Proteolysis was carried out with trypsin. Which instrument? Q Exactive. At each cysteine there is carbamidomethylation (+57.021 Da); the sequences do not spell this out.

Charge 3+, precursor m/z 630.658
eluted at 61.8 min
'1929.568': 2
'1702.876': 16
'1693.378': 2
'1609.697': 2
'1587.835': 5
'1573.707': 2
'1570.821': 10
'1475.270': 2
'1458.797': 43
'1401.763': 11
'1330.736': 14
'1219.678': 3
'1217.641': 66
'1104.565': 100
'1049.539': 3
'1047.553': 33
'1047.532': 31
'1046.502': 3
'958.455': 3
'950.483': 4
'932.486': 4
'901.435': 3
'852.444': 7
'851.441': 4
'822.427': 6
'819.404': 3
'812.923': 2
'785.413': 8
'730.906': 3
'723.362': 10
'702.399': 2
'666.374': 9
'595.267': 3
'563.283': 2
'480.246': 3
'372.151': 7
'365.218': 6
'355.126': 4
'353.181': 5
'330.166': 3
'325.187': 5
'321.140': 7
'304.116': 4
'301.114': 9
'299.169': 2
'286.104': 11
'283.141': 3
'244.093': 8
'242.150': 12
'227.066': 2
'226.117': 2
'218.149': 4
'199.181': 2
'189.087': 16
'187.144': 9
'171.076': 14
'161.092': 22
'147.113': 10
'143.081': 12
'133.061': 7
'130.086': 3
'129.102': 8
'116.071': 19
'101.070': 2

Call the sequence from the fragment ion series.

The precursor ion at m/z 630.658 carries charge 3+, so its neutral mass is 1888.952 Da.

Stepping through the y ions from the C-terminus, beginning from water plus a proton (19.018):
y1 147.113: +128.095 = K
y2 218.149: +71.036 = A
y3 365.218: +147.069 = F
y4 480.246: +115.028 = D
y5 595.267: +115.021 = D
y6 723.362: +128.095 = K
y7 822.427: +99.065 = V
y? 950.483: +128.056 = tentatively Q, or A + G, order unknown
y? 1047.553: +97.070 = P
y? 1104.565: +57.012 = G
y? 1217.641: +113.076 = L/I
y? 1330.736: +113.095 = L/I
y? 1401.763: +71.027 = A
y? 1458.797: +57.034 = G
MH+ exceeds the last y ion by 431.16, corresponding to a stretch that the mass alone does not identify

b ladder from the N-terminus, baseline proton = 1.007:
b2 189.087: +188.080 = tentatively G + M, or S + T, order unknown
b3 304.116: +115.029 = D

Joining the ladders at b 304.116 and y 1458.797: 128.05 = Q

Partial sequence: {188.080}DQGALLGP{128.056}VKDDFAK. Leu and Ile weigh the same, so both are written L.

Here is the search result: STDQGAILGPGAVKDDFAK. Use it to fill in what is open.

188.080 = ST (calculated 188.080)
128.056 = GA (calculated 128.059)
The whole peptide comes to 1888.953 Da, against 1888.952 measured.

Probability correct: 0.99
Annotation:
mz,ion
101.07,immonium Q
129.10,y1-H2O
130.09,y1-NH3
147.11,y1
161.09,a2
171.08,b2-H2O
189.09,b2
218.15,y2
226.12,internal PGA
242.15,internal GAI
244.09,internal DQ
283.14,internal GPGA
286.10,b3-H2O
301.11,internal DQG
304.12,b3
325.19,internal LGPG
353.18,y6-H2O²⁺
365.22,y3
372.15,internal DQGA
480.25,y4
595.27,y5
723.36,y6
785.41,y16-NH3²⁺
822.43,y7
851.44,y17²⁺
932.49,y9-H2O
950.48,y9
1047.55,y10
1104.57,y11
1217.64,y12
1330.74,y13
1401.76,y14
1458.80,y15